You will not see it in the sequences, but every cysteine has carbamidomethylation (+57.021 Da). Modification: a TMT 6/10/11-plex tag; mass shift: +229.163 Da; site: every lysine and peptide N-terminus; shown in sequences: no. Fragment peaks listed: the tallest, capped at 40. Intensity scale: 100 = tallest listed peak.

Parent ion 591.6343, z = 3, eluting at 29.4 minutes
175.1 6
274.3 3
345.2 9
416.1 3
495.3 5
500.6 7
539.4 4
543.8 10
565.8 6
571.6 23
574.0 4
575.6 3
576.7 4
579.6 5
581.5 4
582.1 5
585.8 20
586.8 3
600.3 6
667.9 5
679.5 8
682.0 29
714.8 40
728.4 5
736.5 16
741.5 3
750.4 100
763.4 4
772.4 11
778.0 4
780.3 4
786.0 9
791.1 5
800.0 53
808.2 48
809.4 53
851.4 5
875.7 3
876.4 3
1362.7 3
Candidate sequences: no reliable match
Precursor neutral mass: 1771.881 Da

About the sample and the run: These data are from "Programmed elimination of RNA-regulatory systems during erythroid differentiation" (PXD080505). Species in the dataset: Homo sapiens and Mus musculus. The study asks how the CTLH (GID) ubiquitin ligase complex, directed by YPEL5, eliminates RNA-regulatory proteins during late erythropoiesis. These runs are the 12 basic reversed-phase fractions of one TMT-multiplexed proteomics experiment on sorted blood reticulocytes, apparently comparing mice deficient in UBE2H or MAEA (CTLH pathway components) with controls. The sample: material: sorted blood reticulocytes; method: TMT multiplexed, SPS-MS3 with FAIMS; fraction: BPRP fraction 02. Digestion enzyme: trypsin. The spectra were recorded with CID fragmentation. Fragment masses are of low resolution, good to about 0.5 m/z.